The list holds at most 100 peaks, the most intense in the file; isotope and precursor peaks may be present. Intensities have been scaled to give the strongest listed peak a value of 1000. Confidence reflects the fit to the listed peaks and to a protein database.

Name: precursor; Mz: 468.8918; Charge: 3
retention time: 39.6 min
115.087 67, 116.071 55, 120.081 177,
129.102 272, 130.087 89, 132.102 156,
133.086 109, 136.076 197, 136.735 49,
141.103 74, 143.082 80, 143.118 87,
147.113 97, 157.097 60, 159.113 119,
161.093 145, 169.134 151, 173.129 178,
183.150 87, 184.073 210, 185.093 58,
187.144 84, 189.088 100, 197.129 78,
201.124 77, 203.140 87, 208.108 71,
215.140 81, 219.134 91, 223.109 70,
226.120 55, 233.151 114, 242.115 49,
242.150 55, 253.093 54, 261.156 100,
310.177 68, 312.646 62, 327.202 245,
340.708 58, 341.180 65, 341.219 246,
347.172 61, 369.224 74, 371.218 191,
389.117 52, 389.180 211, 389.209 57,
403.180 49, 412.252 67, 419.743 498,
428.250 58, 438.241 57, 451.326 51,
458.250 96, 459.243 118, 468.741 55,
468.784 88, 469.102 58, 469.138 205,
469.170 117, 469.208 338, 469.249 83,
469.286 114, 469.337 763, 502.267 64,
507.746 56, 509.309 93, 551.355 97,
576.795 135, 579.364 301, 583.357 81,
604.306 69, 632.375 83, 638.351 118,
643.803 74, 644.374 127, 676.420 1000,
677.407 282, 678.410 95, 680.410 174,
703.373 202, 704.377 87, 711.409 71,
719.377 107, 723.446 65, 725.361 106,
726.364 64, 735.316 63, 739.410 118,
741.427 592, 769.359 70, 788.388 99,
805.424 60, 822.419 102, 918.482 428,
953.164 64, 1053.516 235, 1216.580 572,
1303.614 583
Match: TSYNM(+15.99)DRFINK, probability 0.99
Mods: oxidation on M5
Theoretical neutral mass: 1403.6503 Da
Protein match: 11-beta-hydroxysteroid dehydrogenase 1 (HSD11B1, P28845)
Residues: 282-292
Taxon: Homo sapiens
Measured neutral mass: 1403.654 Da
Stretches of unproven order: N4-D6, R7-I9
Interpreted peaks: 120.081: immonium F | 129.102: y1-H2O | 130.087: y1-NH3 | 136.076: immonium Y | 147.113: y1 | 161.093: a2 | 189.088: b2 | 261.156: y2 | 643.803: y10-NH3++ | 677.407: y5 | 678.410: y5 isotope | 1053.516: y8 | 1216.580: y9 | 1303.614: y10

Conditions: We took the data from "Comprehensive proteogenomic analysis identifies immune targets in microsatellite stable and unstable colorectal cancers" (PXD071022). The sample was taken from Homo sapiens. Recorded for this sample: material: primary tumor tissue (colon); clinical group: gastrointestinal stromal tumor; extract: HLA class I peptides (W6/32 immunoprecipitation). Undigested sample; no protease applied. Note that the instrument was Orbitrap Ascend.